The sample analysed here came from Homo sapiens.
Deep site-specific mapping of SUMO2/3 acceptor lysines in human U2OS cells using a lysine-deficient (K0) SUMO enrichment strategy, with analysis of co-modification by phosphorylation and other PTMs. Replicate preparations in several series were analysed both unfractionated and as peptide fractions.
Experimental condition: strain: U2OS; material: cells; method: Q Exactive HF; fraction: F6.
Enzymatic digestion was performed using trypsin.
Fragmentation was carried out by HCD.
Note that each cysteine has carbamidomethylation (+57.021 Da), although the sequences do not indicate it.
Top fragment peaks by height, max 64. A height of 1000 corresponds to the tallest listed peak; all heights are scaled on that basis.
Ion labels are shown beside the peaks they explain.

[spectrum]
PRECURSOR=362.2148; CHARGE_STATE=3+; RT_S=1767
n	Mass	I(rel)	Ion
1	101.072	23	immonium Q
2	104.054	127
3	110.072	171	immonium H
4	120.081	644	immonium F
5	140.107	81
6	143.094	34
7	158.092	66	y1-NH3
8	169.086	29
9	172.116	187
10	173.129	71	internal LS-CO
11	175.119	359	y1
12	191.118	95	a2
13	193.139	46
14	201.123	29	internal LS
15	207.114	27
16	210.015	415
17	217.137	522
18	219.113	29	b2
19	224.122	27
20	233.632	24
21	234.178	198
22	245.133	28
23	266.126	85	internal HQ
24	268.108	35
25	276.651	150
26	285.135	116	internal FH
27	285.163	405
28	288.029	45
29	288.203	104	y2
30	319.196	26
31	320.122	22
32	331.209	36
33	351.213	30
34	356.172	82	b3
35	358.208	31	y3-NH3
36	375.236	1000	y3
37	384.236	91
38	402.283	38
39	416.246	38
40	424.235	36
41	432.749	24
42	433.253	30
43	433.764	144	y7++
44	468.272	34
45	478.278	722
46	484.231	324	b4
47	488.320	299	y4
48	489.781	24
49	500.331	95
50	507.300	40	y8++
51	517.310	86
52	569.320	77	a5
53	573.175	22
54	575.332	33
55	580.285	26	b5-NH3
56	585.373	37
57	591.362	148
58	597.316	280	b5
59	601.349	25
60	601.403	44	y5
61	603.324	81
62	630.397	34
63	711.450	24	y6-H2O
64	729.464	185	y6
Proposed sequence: AFHQILSLR
Chance of being right: 0.99
Modifications: none; Mass error: +3.4 ppm; Explained intensity: 52%; Precursor neutral mass: 1083.623 Da; Order taken from the database: none